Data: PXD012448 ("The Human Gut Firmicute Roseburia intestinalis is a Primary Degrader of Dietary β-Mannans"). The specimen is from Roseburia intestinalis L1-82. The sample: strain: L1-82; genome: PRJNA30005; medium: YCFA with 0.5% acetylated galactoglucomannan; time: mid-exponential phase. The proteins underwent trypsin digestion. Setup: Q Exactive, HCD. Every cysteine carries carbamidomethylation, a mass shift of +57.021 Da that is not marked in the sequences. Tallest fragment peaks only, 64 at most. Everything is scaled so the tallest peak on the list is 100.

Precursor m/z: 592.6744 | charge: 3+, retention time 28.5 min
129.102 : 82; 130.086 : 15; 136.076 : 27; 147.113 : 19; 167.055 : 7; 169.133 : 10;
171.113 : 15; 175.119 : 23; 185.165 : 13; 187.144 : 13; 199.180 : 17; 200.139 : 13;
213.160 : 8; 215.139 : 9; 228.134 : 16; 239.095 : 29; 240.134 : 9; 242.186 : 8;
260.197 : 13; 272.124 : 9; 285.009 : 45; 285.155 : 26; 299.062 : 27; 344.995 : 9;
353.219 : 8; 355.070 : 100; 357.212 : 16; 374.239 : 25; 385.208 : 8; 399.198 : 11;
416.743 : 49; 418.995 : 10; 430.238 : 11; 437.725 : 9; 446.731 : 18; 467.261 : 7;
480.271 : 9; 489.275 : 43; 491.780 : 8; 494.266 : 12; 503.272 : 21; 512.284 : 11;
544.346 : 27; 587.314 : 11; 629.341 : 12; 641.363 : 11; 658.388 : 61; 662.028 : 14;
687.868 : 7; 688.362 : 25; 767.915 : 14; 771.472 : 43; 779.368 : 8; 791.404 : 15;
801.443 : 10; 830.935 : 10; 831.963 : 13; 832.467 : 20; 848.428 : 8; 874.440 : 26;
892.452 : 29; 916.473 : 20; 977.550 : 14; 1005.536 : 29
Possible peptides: {"IKDRYDTIINGLNLK": "secure"}
Monoisotopic mass: 1774.9941 Da
Mass error: +4.1 ppm
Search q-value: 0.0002
Precursor neutral mass: 1775.001 Da
What each peak is:
129.102 : 82 y1-H2O; 130.086 : 15 y1-NH3; 136.076 : 27 Imm-Y; 147.113 : 19 y1; 167.055 : 7 ?; 169.133 : 10 ?;
171.113 : 15 ?; 175.119 : 23 ?; 185.165 : 13 ?; 187.144 : 13 ?; 199.180 : 17 ?; 200.139 : 13 ?;
213.160 : 8 ?; 215.139 : 9 ?; 228.134 : 16 ?; 239.095 : 29 ?; 240.134 : 9 ?; 242.186 : 8 b2;
260.197 : 13 y2; 272.124 : 9 ?; 285.009 : 45 ?; 285.155 : 26 internal-ING; 299.062 : 27 ?; 344.995 : 9 ?;
353.219 : 8 ?; 355.070 : 100 ?; 357.212 : 16 b3; 374.239 : 25 y3; 385.208 : 8 ?; 399.198 : 11 internal-NGLN;
416.743 : 49 ?; 418.995 : 10 ?; 430.238 : 11 ?; 437.725 : 9 b7-H2O²⁺; 446.731 : 18 b7²⁺; 467.261 : 7 ?;
480.271 : 9 ?; 489.275 : 43 ?; 491.780 : 8 ?; 494.266 : 12 b8-H2O²⁺; 503.272 : 21 b8²⁺; 512.284 : 11 ?;
544.346 : 27 y5; 587.314 : 11 ?; 629.341 : 12 ?; 641.363 : 11 y6-NH3; 658.388 : 61 y6; 662.028 : 14 ?;
687.868 : 7 ?; 688.362 : 25 ?; 767.915 : 14 y13²⁺; 771.472 : 43 y7; 779.368 : 8 ?; 791.404 : 15 b6;
801.443 : 10 ?; 830.935 : 10 ?; 831.963 : 13 y14²⁺; 832.467 : 20 y14²⁺+i; 848.428 : 8 ?; 874.440 : 26 b7-H2O;
892.452 : 29 b7; 916.473 : 20 ?; 977.550 : 14 ?; 1005.536 : 29 b8